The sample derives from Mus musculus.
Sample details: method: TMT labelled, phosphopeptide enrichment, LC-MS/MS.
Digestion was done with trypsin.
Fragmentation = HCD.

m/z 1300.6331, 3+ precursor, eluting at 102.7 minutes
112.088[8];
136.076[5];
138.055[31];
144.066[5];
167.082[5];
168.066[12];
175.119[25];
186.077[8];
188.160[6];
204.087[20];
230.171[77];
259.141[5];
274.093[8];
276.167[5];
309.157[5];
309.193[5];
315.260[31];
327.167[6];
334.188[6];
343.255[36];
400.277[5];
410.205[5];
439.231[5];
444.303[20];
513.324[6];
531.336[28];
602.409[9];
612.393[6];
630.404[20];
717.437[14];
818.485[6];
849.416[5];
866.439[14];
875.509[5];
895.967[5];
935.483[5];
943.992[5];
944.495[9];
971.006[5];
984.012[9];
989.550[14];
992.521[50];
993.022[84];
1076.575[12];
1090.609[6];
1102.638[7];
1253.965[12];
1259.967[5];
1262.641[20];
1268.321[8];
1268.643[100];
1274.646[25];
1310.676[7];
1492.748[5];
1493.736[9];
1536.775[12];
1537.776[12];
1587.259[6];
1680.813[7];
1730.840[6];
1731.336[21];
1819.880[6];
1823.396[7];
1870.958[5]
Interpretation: (tmt)-ITSVSTGNLC(cam)TEEQS(ph)PPPRPEAYPIPTQTYTR [0.95]
Formula: C163[13C]4H265N43[15N]O59PS | Calculated monoisotopic mass: 3898.8651 Da | Precursor mass error: +3.2 ppm | Matched intensity: 64% | Cleavages seen: 20 of 31 | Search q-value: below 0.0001 | Observed mass: 3898.877 Da
Marked peaks: 112.088 (imm R-NH3), 136.076 (imm Y), 175.119 (y1), 230.171 (whole tag), 259.141 (y2-NH3), 276.167 (y2), 309.157 (internal-PTQ-H2O), 315.260 (a1), 327.167 (internal-PTQ), 343.255 (b1), 439.231 (y3), 444.303 (b2), 513.324 (b3-H2O), 531.336 (b3), 602.409 (a4), 612.393 (b4-H2O), 630.404 (b4), 717.437 (b5), 818.485 (b6), 849.416 (y7-NH3), 866.439 (y7), 875.509 (b7), 935.483 (y16-NH3^2+), 943.992 (y16^2+), 944.495 (y16^2+ isotope), 984.012 (y17-NH3^2+), 989.550 (b8), 992.521 (y17^2+), 993.022 (y17^2+ isotope), 1076.575 (y9), 1102.638 (b9), 1310.676 (y11), 1492.748 (b12), 1536.775 (y13), 1537.776 (y13 isotope), 1680.813 (b28^2+), 1731.336 (b29^2+)